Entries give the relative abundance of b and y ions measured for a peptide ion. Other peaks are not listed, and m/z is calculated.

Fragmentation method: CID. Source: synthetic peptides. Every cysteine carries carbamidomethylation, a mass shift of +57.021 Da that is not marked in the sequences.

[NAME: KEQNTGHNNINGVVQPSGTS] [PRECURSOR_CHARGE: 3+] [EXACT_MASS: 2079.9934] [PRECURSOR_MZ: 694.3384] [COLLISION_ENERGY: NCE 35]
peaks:
817.4057 999 b15++
753.3764 283 b14++
448.2038 237 y5
909.4173 122 b8
909.4481 122 b17++
937.9588 96 b18++
568.7758 82 b10++
576.2624 71 y6
988.4827 67 b19++
703.8422 64 b13++
625.7972 59 b11++
654.3080 40 b12++
675.3308 38 y7
865.9321 22 b16++
658.3155 20 b6
831.4207 19 y9
512.2338 19 b9++
601.2940 17 b5
945.4636 8 y10
795.3744 8 b7
791.3844 8 y16++
1058.5476 6 y11
1023.4603 6 b9
386.2034 5 b3
455.2123 5 b8++
258.1448 5 b2
740.8606 5 y15++
500.2463 4 b4
712.3499 4 y14++
264.1190 4 y3
1172.5906 3 y12
398.1908 3 b7++
912.4352 3 y18++
301.1506 2 b5++
774.3992 2 y8
351.1510 1 y4
1250.5873 1 b11
1136.5443 1 b10
848.4059 1 y17++
1505.7455 1 b14
207.0975 1 y2
1286.6335 1 y13

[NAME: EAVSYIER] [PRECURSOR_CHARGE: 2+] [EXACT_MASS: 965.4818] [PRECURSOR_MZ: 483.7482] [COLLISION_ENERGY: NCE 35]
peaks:
417.2456 999 y3
667.3409 941 y5
580.3090 659 y4
304.1616 634 y2
383.7083 255 y6++
175.1190 210 y1
766.4094 141 y6
201.0870 68 b2
300.1554 67 b3
334.1741 43 y5++
387.1874 20 b4
550.2507 15 b5
663.3348 14 b6
419.2269 11 y7++
792.3774 11 b7
290.6581 6 y4++
837.4465 2 y7

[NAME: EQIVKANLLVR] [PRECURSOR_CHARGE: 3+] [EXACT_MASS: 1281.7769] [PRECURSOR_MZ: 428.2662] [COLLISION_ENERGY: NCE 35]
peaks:
407.2689 999 y7++
456.8031 918 y8++
513.3452 894 y9++
387.2714 372 y3
274.1874 293 y2
343.2214 150 y6++
500.3555 128 y4
614.3984 59 y5
250.6814 59 y4++
448.7636 48 b8++
194.1394 38 y3++
307.7029 32 y5++
258.1085 29 b2
175.1190 19 y1
371.1925 16 b3
577.3744 11 y10++
505.3057 10 b9++
685.4355 8 y6
554.8398 8 b10++
392.2216 6 b7++
335.2001 3 b6++
598.3559 3 b5
137.5973 2 y2++
896.5200 1 b8
813.5305 1 y7
669.3930 1 b6

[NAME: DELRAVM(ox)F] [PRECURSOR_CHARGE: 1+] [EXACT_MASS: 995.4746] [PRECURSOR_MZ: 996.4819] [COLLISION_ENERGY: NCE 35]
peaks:
752.4124 999 y6
881.4550 618 y7
831.4029 126 b7
514.2620 99 b4
684.3675 50 b6
412.1901 23 y3
585.2991 23 b5
639.3283 22 y5
483.2272 16 y4
358.1609 7 b3
313.1216 4 y2

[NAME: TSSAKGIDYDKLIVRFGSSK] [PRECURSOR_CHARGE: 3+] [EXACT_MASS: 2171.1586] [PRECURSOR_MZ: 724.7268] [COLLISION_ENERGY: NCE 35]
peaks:
849.4647 999 y15++
893.5203 301 y8
913.5121 299 y16++
706.8984 276 y12++
567.8533 257 y10++
992.5468 252 y18++
780.4363 232 y7
1006.6044 181 y9
1038.4739 177 b10
696.8721 171 b13++
760.3835 154 b8
1013.5338 143 b19++
764.4119 131 y13++
640.3301 117 b12++
949.0307 100 y17++
503.8058 99 y9++
681.3679 94 y6
824.4568 86 b15++
820.9540 68 y14++
645.3566 61 b7
926.5018 50 b17++
525.2667 49 y5
1166.5688 45 b11
1134.6993 40 y10
970.0178 40 b18++
475.2511 33 b5
923.4469 32 b9
625.3668 29 y11++
532.2725 26 b6
897.9911 22 b16++
347.1561 18 b4
447.2638 17 y8++
583.7880 17 b11++
746.4063 16 b14++
378.1983 16 y4
1036.0627 11 y19++
321.1768 10 y3
1412.7897 9 y12
1249.7263 9 y11
234.1448 7 y2
276.1190 7 b3
341.1876 7 y6++
1279.6528 5 b12
462.2271 4 b9++
1527.8165 3 y13
323.1819 3 b7++
1392.7369 2 b13
238.1292 2 b5++
263.1370 1 y5++
1697.9221 1 y15
1491.8053 1 b14

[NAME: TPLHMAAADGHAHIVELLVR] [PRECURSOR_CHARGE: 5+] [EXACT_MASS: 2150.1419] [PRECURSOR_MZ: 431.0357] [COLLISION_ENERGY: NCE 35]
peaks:
551.2719 999 b16+++
551.7585 999 b11++
415.2472 897 y11+++
500.3555 835 y4
629.3981 521 y5
655.8066 442 b13++
387.2714 410 y3
475.2348 389 b14+++
508.2576 355 b15+++
588.9665 337 b17+++
454.7184 271 b9++
274.1874 230 y2
437.5401 153 b13+++
524.6266 152 y15+++
525.3269 107 y9++
826.4041 97 b16++
175.1190 96 y1
712.3486 93 b14++
199.1077 92 b2
587.2771 84 b12++
568.3068 70 y16+++
396.2400 67 y10+++
364.7369 61 y6++
312.1918 58 b3
326.1678 58 b6++
397.2049 53 b8++
315.2027 52 y5++
449.2507 50 b4
728.4665 44 y6
361.6863 43 b7++
715.3992 42 y13++
750.9177 40 y14++
368.1748 37 b11+++
483.2291 37 b10++
225.1290 37 b4++
477.2685 36 y13+++
290.6492 33 b5++
593.8564 27 y10++
613.9930 24 y17+++
659.6840 23 b19+++
391.8538 22 b12+++
679.8806 20 y12++
194.1394 19 y3++
722.3654 18 b7
761.8828 14 b15++
651.3283 14 b6
651.6877 14 y18+++
908.4294 11 b9
622.3671 8 y11++
882.9462 6 b17++
786.4363 5 y15++
626.6612 5 b18+++
841.5505 4 y7
1173.5470 2 b12
939.4882 1 b18++